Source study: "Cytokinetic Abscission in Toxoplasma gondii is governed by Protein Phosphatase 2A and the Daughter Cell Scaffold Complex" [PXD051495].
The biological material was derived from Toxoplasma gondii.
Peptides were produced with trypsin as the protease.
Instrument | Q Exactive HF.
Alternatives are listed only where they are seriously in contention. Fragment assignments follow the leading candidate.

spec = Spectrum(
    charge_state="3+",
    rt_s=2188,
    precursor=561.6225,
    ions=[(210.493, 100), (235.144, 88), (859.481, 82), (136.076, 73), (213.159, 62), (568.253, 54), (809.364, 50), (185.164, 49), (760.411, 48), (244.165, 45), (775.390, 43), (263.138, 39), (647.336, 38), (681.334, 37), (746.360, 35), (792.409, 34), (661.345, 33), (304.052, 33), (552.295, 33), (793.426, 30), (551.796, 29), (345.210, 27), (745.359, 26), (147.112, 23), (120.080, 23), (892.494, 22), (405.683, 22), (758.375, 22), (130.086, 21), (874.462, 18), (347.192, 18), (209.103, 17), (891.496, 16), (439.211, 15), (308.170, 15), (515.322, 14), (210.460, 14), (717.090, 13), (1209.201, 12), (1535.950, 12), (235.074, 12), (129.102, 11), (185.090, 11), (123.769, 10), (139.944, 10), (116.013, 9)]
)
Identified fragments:
147.112	y1
347.192	y3
661.345	y7
775.390	y8
874.462	y9
209.103	b2
308.170	b3
439.211	b4
568.253	b5
681.334	b6
129.102	y1-18
130.086	y1-17
758.375	y8-17
Top hit: AHVMEIQVNGGSIAEK (99%)
Modified residues: none
Formula: C71H119N21O24S
Calculated mass: 1681.8458 Da
Precursor error: -0.0 ppm
Intensity explained: 23%
Cleavages seen: 10 of 15
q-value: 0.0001
Organism: Toxoplasma gondii
Residues whose order the peaks leave open: A1-H2, G10-I13, A14-E15